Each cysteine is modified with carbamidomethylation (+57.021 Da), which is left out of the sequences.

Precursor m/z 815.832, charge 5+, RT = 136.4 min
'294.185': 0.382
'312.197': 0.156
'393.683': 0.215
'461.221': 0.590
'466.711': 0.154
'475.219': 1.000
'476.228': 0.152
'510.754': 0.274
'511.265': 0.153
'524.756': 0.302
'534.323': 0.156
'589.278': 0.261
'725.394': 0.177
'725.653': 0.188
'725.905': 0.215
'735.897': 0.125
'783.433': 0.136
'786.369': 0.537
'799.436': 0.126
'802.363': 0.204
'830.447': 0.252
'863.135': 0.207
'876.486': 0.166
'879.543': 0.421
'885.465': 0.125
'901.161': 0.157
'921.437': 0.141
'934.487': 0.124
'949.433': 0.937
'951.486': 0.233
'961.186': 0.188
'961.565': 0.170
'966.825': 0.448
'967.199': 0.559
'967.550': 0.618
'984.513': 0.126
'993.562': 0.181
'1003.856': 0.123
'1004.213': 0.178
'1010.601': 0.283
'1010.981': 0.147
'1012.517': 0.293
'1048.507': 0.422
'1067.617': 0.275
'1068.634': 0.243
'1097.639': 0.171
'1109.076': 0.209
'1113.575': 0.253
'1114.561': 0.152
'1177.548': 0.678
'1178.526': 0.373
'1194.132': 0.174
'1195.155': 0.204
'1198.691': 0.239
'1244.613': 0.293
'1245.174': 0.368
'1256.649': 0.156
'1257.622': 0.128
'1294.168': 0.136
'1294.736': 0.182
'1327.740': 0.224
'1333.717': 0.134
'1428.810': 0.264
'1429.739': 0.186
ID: VM[Oxidation]DRPGNYVEPTIVTGLGHDASIAHTETFAPILYVFK [85%]
PTMs: oxidation on M2; Backbone bonds with an ion: 15 of 36; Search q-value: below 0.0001; Source protein: Alpha-aminoadipic semialdehyde dehydrogenase (ALDH7A1, P49419); Location: 401-437; Species: Homo sapiens; Precursor neutral mass: 4074.124 Da; Order not fixed by the main ion series: V1-N7, T12-I13, V14-T15, G16-L17, G18-A24, F29-A30, P31-V35, F36-K37
Peak assignments: 294.185 y2, 312.197 internal PTI, 393.683 b7^2, 466.711 b8-NH3^2, 475.219 b8^2, 524.756 b9^2, 589.278 b10^2, 783.433 y13^2, 786.369 b7, 863.135 y24^3, 879.543 y7, 921.437 a8, 934.487 y26^3, 949.433 b8, 1048.507 b9, 1097.639 y9, 1109.076 y20^2, 1177.548 b10, 1194.132 y22^2, 1198.691 y10, 1294.168 y24^2, 1327.740 y11, 1428.810 y12

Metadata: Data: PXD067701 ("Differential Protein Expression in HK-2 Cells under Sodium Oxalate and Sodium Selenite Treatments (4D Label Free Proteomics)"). Species of origin: Homo sapiens. The sample: strain: HK-2; material: cells; treatment: sodium oxalate. Enzymatic digestion was performed using trypsin. Instrument: Q Exactive; fragmentation: HCD.